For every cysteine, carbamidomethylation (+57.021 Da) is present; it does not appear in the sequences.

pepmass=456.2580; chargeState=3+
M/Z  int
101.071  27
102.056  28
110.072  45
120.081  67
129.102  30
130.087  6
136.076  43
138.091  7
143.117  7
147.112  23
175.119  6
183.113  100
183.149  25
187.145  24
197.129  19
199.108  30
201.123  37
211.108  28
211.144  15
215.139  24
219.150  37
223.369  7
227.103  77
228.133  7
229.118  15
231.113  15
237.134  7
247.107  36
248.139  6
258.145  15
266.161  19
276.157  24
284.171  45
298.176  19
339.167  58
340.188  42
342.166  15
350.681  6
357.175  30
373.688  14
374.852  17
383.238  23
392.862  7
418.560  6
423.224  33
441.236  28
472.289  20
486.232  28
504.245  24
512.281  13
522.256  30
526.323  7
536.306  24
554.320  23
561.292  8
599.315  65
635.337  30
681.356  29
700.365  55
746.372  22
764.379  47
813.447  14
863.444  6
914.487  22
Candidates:
1. LPELTLTSEVHK	0.99
Modifications: none; Chemical formula: C61H103N15O20; Matched intensity: 35%; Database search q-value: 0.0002; Measured neutral mass: 1365.752 Da; Order taken from the database: none
Peaks accounted for:
immonium E	102.056
immonium H	110.072
y1-H2O	129.102
y1-NH3	130.087
y1	147.112
a2	183.149
b2	211.144
y2-H2O	266.161
y2	284.171
b3	340.188
y6-NH3^2+	342.166
y6^2+	350.681
y3	383.238
y11^3+	418.560
internal-PELT	441.236
y4	512.281
a5	526.323
b5-H2O	536.306
b5	554.320
y5	599.315
y6	700.365
y7	813.447
y8	914.487

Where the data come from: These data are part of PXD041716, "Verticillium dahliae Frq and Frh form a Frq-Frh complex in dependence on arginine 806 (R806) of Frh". Species: Verticillium dahliae JR2. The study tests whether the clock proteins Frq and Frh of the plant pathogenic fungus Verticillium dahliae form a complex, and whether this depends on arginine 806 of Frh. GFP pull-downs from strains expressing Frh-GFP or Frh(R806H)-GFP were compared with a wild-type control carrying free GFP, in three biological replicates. Sample details: strain: JR2; material: mycelium; medium: simulated xylem medium; time: 2 days; extract: GFP pull-down eluate. The peptides result from digestion with trypsin. Recorded on Q Exactive HF. Charge deconvolution was applied to those fragments whose charge was readable.